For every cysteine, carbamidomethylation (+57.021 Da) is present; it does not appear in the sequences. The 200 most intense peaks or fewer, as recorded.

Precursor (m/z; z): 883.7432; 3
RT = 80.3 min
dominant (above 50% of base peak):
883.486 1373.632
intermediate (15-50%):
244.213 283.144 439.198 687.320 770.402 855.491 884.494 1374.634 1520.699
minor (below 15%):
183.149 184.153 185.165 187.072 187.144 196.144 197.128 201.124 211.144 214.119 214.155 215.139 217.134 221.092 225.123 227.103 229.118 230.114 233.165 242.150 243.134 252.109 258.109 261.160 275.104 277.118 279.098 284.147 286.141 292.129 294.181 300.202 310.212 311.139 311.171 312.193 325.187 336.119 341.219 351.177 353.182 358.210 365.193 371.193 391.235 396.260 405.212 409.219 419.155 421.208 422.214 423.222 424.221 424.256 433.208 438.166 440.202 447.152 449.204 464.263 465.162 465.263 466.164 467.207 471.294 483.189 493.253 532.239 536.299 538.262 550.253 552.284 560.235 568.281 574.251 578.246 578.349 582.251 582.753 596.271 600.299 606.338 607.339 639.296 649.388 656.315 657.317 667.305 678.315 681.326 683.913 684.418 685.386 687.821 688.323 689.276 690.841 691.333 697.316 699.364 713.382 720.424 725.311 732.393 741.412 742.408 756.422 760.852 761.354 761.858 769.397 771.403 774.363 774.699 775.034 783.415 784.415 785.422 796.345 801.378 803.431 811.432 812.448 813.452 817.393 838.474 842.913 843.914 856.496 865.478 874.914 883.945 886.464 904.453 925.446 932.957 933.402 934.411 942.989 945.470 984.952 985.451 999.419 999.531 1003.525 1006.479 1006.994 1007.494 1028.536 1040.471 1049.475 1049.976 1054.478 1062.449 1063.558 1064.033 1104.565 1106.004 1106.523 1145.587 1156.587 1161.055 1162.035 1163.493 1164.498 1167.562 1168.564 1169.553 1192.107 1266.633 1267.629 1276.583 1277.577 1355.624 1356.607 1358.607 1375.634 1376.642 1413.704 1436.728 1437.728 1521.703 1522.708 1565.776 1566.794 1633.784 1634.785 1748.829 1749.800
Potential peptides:
- FYQIEGYDIFPITEHEEESFR	99%
Formula: C123H169N27O39
Cleavages seen: 16 of 20
Species: Entamoeba histolytica
Precursor neutral mass: 2648.208 Da
Peak labels: b11 = 1373.632, b11 iso1 = 1374.634, y11^2 = 687.320, a2 = 283.144, b3 = 439.198, y12 = 1520.699, y11^2 iso1 = 687.821, y12^2 = 760.852, y12 iso1 = 1521.703, y9 = 1163.493, y7 = 933.402, internal GYD = 336.119, y12^2 iso1 = 761.354, b11 iso2 = 1375.634, b2 = 311.139, internal EGYD = 465.162, internal YQ = 292.129, internal QI-CO = 214.155, y8 = 1062.449, internal IT-H2O = 197.128, internal PI-CO = 183.149, internal PI = 211.144, y9 iso1 = 1164.498, y16^2 = 984.952, b10 = 1276.583, y6 = 796.345, y9^2 = 582.251, internal QI = 242.150, y17^2 iso1 = 1049.976, y16^2 iso1 = 985.451, y7 iso1 = 934.411, internal IFPI = 471.294, y11^2 iso2 = 688.323, y5 = 667.305, internal DI-CO = 201.124, internal DI = 229.118, y14^2 = 874.914, y12 iso2 = 1522.708, internal IE = 243.134, internal GYDI = 449.204, a2 iso1 = 284.147, b3 iso1 = 440.202, y12^2 iso2 = 761.858, y11-H2O^2 = 678.315, y17^2 = 1049.475, y13 = 1633.784, y3 = 409.219, internal IT = 215.139, b5 = 681.326, b10 iso1 = 1277.577, b11-H2O = 1355.624, y13^2 = 817.393, y14 = 1748.829, internal YD = 279.098, internal QIE = 371.193, internal IFP = 358.210, y9^2 iso1 = 582.753, internal PIT-H2O = 294.181, internal QIE-H2O = 353.182, y4 = 538.262, b4 = 552.284, y7^2 = 467.207, y18^2 = 1106.004, internal GY = 221.092, internal IE-H2O = 225.123, internal YQI = 405.212, internal EG = 187.072, internal IF-CO = 233.165, b11 iso3 = 1376.642, b11-NH3 = 1356.607, y13 iso1 = 1634.785, internal IF = 261.160, internal IT-CO = 187.144, internal PIT = 312.193, y17-H2O^2 = 1040.471, internal PI-CO iso1 = 184.153, internal EGYD iso1 = 466.164, b8-NH3 = 999.419

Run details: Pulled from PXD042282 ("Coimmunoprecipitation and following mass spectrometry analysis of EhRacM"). This one is from Entamoeba histolytica HM-1:IMSS. Digestion enzyme: trypsin. Analysis was carried out on Orbitrap Fusion Lumos.